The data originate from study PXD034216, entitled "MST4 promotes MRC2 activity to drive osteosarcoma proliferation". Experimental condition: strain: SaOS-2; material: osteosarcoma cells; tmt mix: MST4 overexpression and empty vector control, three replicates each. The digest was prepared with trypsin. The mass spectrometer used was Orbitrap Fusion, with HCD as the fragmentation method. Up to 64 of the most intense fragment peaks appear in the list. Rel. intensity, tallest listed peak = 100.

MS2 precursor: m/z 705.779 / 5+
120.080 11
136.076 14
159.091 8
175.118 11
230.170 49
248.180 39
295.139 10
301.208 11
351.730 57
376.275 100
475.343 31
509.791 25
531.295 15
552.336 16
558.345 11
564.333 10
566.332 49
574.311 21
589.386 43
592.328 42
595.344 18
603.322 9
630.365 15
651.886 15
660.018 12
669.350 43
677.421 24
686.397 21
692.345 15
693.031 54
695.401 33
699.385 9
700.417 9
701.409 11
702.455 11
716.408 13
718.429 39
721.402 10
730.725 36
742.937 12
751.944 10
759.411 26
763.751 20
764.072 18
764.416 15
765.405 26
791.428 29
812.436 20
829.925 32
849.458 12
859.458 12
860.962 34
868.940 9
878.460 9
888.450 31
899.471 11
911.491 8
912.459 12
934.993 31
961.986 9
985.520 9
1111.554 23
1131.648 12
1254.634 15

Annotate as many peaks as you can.
y1	376.275
y2	475.343
y3	589.386
y4	718.429
b2	702.455
b2++	351.730
b5++	509.791
b6	1131.648
b6++	566.332
b10++	765.405
b11++	829.925
b13++	934.993
b14+++	669.350
b15+++	693.031
b16+++	730.725
b17+++	763.751
y4-H2O	700.417
y4-NH3	701.409
cleaved tag	230.170

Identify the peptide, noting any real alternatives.
1) (tmt)-K(tmt)DGQMLPGEDEPLHALVTANTMENVK(tmt), 99%

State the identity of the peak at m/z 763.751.
m/z 763.751 is due to b17+++, that is, the first 17 residues (KDGQMLPGEDEPLHALV), charge 3+.

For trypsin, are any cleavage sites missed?
1 skipped, after K1.

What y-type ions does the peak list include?
y1, y2, y3 and y4.

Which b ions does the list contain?
b2, b5, b6, b10, b11, b13, b14, b15, b16 and b17.